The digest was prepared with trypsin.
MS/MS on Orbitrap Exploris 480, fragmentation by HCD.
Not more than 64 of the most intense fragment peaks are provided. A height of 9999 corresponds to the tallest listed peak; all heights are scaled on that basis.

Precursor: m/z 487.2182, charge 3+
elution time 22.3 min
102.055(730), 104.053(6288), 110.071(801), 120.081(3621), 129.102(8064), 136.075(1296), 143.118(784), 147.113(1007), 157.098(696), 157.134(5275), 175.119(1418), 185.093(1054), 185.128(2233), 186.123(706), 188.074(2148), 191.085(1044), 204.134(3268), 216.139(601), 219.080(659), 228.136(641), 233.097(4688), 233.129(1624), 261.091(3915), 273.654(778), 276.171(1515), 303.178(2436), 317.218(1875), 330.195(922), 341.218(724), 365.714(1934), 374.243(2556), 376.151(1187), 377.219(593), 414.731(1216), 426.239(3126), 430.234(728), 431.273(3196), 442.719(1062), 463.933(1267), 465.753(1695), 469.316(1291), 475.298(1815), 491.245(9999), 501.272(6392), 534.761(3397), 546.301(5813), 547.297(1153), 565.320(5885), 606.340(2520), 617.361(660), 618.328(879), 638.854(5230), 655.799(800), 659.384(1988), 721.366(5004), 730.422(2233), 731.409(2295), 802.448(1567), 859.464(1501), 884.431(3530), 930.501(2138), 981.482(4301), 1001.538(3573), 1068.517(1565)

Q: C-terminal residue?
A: Arginine, symbol R.

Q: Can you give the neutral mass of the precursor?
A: It comes to 1458.633 Da, via (m/z − 1.00728) × 3.

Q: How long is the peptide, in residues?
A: 12 residues.

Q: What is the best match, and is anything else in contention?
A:
1. MEMSPYDMTKAR 0.99

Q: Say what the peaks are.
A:
m/z 175.119: y1
m/z 475.298: y4
m/z 606.340: y5
m/z 721.366: y6
m/z 884.431: y7
m/z 442.719: y7 2+
m/z 981.482: y8
m/z 491.245: y8 2+
m/z 1068.517: y9
m/z 534.761: y9 2+
m/z 261.091: b2
m/z 655.799: y11-H2O 2+
m/z 233.097: a2
m/z 376.151: int. PYD
m/z 102.055: imm E
m/z 104.053: imm M
m/z 136.075: imm Y
Likely co-fragmented peptide: ALFKAAEALDKAGR [z=3] - b2 185.128, y3 303.178, y4 431.273, y5 546.301, y6 659.384, y7 730.422, b7 731.409, b8 802.448, y8 859.464, y9 930.501, y10 1001.538